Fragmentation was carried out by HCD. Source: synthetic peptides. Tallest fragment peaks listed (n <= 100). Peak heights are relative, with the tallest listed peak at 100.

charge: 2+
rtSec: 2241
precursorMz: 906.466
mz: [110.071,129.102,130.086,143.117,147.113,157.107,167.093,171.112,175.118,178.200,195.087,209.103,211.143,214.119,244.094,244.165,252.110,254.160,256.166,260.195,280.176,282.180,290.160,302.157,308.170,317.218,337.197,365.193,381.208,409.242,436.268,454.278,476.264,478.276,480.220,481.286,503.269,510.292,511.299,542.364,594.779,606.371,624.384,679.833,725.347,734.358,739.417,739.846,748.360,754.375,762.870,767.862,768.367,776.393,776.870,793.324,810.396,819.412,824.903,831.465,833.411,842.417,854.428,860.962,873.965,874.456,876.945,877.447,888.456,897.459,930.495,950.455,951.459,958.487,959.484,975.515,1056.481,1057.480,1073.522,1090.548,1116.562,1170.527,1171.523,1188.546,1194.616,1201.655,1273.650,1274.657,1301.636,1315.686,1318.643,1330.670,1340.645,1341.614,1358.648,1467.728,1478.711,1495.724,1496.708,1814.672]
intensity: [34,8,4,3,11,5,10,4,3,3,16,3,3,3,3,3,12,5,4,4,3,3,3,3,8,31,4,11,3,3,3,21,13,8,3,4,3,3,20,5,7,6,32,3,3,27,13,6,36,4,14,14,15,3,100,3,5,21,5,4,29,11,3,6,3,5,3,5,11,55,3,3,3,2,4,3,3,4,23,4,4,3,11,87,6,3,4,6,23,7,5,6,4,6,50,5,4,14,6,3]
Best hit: RPLNFGC(+57.02)LDDIGHGIK
Certainty: 0.99
Mods: carbamidomethylation on C7
Molecular formula: C79H126N24O23S
Explained intensity: 75%
Residues whose order the peaks leave open: R1-P2, L3-N4, F5-L8
Explained peaks:
H immonium	110.07
y1-H2O	129.10
y1-NH3	130.09
internal IG-CO	143.12
y1	147.11
internal GH-CO	167.09
internal IG	171.11
internal GH	195.09
internal PL	211.14
internal GHG	252.11
b2	254.16
y2	260.20
internal IGH	308.17
y3	317.22
internal IGHG	365.19
y4-H2O	436.27
y4	454.28
b4	481.29
y5	511.30
b10^2	594.78
y6	624.38
b12^2	679.83
y7	739.42
b13-NH3^2	739.85
b13^2	748.36
b14-H2O^2	767.86
b14-NH3^2	768.37
b14^2	776.87
y15-H2O^2	819.41
b15-NH3^2	824.90
b15^2	833.41
y8	854.43
prec-H2O^2	897.46
a8	930.50
b8	958.49
b9-NH3	1056.48
b9-NH3 isotope	1057.48
b9	1073.52
b10-H2O	1170.53
b10-NH3	1171.52
b10	1188.55
b11	1301.64
b12-H2O	1340.65
b12-NH3	1341.61
b12	1358.65
b13-NH3	1478.71
b13	1495.72